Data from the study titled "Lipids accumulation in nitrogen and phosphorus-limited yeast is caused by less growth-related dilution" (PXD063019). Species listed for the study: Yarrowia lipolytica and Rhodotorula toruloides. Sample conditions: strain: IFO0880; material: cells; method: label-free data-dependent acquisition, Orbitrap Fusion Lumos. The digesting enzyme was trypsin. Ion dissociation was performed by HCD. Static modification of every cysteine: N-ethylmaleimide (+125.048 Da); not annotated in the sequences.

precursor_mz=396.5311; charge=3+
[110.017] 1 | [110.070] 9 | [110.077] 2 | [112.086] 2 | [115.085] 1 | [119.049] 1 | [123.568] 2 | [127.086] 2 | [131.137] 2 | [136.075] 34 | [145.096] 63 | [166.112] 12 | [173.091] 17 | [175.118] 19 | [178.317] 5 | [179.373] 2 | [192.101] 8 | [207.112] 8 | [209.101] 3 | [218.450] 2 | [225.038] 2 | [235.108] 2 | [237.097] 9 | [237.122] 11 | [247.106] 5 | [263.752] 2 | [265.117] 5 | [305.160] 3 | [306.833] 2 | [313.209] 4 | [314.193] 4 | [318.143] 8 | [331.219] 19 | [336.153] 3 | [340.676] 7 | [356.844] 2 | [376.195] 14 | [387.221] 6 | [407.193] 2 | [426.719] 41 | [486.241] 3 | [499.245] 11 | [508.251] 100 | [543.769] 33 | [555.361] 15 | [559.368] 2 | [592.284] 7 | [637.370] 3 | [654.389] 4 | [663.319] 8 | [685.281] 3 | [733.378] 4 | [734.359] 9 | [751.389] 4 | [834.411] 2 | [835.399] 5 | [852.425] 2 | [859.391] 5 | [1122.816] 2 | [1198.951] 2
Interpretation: TAYTAAYDRR
Assignment confidence: confident
PTMs: none
Mass error: -1.4 ppm
Cleavages seen: 8 of 9
Peaks accounted for:
175.12,y1
331.22,y2
166.11,y2++
305.16,y4++
340.68,y5++
751.39,y6
376.20,y6++
852.43,y7
426.72,y7++
508.25,y8++
543.77,y9++
173.09,b2
336.15,b3
313.21,y2-H2O
314.19,y2-NH3
592.28,y4-NH3
663.32,y5-NH3
733.38,y6-H2O
734.36,y6-NH3
834.41,y7-H2O
835.40,y7-NH3
499.25,y8-H2O++
318.14,b3-H2O
145.10,a2
207.11,AY-CO internal
235.11,AY internal
237.12,YT-CO internal
247.11,YT-H2O internal
265.12,YT internal
407.19,AYTA internal
112.09,imm R-NH3
136.08,imm Y